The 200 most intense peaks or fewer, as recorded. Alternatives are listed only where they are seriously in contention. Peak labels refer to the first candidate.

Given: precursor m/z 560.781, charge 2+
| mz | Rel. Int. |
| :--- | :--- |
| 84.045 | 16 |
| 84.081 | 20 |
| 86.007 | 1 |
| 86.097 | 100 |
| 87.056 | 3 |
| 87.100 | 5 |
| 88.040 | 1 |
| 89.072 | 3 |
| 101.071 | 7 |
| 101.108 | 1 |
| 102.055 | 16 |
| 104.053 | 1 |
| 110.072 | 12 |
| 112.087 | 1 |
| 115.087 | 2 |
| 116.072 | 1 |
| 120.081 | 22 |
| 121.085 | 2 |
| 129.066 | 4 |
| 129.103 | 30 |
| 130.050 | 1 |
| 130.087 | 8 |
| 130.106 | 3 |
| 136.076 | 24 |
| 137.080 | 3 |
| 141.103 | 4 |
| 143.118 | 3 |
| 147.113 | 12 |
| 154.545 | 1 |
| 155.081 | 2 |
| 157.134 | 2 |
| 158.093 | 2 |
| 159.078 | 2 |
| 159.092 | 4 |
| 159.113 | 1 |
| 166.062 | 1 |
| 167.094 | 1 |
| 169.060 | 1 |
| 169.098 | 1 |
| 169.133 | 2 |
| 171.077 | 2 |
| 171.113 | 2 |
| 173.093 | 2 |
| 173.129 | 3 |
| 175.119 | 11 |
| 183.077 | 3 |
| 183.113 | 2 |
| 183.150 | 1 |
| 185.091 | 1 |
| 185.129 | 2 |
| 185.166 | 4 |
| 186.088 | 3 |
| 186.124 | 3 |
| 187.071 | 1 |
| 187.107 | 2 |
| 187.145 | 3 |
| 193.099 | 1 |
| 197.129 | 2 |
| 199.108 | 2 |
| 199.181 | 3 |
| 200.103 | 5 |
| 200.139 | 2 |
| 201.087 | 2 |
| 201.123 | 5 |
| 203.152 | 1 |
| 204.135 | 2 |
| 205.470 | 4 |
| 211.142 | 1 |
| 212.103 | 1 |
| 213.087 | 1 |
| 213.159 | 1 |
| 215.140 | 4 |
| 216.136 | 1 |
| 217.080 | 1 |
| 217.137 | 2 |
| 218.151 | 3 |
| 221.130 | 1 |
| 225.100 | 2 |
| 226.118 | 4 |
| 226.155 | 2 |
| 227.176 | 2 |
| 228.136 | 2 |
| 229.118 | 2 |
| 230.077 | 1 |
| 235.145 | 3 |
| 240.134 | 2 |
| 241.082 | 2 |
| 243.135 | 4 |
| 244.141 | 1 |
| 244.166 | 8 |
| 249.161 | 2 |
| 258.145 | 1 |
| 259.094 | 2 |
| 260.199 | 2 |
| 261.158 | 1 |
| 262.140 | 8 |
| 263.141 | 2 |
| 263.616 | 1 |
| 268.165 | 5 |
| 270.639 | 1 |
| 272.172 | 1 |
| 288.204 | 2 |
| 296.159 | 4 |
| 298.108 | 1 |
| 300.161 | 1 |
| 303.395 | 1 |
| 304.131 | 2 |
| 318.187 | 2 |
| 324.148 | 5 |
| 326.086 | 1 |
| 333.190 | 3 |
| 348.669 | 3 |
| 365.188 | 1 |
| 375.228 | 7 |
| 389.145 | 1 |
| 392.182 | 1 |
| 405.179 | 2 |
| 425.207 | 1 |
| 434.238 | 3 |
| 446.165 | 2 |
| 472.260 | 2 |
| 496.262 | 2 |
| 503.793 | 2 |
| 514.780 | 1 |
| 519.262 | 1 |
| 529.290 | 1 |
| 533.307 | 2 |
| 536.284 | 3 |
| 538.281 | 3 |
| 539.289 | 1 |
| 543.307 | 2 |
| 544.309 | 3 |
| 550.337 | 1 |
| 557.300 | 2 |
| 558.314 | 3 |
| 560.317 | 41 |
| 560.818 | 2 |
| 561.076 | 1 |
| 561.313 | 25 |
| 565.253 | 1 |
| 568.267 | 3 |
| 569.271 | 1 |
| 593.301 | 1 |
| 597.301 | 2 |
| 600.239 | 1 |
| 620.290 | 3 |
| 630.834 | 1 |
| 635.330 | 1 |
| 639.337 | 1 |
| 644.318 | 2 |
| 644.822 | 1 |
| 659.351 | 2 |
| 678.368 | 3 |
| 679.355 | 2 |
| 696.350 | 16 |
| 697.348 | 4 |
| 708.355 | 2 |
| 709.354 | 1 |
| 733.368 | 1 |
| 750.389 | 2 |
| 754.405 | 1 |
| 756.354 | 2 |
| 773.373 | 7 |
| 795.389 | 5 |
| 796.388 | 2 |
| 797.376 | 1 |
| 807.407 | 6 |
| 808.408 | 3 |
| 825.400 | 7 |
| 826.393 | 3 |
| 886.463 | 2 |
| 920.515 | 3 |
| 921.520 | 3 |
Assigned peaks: imm L/I at 86.10, y1-H2O at 129.10, imm Y at 136.08, imm K-NH3 at 84.08, a1 at 84.05, y6 at 696.35, imm E at 102.06, y1 at 147.11, y2 at 262.14, y1-NH3 at 130.09, y7 at 825.40, y3 at 375.23, a3 at 268.17, imm L/I iso1 at 87.10, b3 at 296.16, y6 iso1 at 697.35, y4 at 538.28, b2 at 183.08, y1-H2O iso1 at 130.11, imm Y iso1 at 137.08, y9-H2O^2 at 496.26, y2 iso1 at 263.14, a2 at 155.08, y5 at 639.34, int(YID) at 392.18, imm D at 88.04, b4 at 425.21, b6-H2O at 565.25, y4 iso1 at 539.29, imm K at 101.11
Peptide candidates:
1. [-18.0106]-EAIEGTYIDK (75%)

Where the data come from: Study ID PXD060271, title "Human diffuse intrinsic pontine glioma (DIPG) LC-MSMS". Sampled organism(s): Homo sapiens. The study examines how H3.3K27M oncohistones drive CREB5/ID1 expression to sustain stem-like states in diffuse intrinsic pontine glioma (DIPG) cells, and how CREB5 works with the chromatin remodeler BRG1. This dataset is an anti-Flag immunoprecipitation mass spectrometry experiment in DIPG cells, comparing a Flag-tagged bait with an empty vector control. Conditions of this sample: material: cells; extract: anti-Flag immunoprecipitation. The peptides come from proteins digested with trypsin. MS instrument: Q Exactive HF | fragmentation: HCD.